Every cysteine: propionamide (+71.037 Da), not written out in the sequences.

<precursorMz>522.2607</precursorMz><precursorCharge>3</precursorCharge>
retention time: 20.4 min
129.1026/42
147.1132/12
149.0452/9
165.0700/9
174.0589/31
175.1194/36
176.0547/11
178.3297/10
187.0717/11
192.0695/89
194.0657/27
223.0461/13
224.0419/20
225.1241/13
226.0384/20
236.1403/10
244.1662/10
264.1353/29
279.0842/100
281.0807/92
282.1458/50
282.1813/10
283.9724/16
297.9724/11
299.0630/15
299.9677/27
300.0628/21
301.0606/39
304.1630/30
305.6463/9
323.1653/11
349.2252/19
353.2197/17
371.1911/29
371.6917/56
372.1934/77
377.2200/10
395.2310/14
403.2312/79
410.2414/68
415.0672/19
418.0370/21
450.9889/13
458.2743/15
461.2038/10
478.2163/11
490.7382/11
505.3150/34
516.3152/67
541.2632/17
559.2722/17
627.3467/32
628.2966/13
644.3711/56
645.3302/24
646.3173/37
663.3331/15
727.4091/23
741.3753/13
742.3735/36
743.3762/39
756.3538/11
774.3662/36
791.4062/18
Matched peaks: 175.12 y1; 304.16 y2; 403.23 y3; 461.20 b8^2; 516.32 y4; 541.26 b5-H2O; 559.27 b5; 627.35 y5-NH3; 628.30 b6-H2O; 644.37 y5; 727.41 y6-CH4SO; 756.35 b7-H2O; 774.37 b7; 791.41 y6
Plausible peptides:
- KAEETSQM(ox)QLVER [secure, 99%]
Modified residues: oxidation on M8 | Error: +2.6 ppm | Share of listed intensity explained: 25% | Backbone bonds with an ion: 7 of 12 | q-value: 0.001 | Neutral mass: 1563.760 Da

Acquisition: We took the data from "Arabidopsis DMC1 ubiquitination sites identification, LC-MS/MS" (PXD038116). Experimental condition: organism: Arabidopsis thaliana; material: recombinant DMC1 protein purified from Escherichia coli; treatment: in vitro ubiquitination assay. Peptides were generated by digestion with trypsin. Tandem mass spectra were obtained on Orbitrap Fusion Lumos.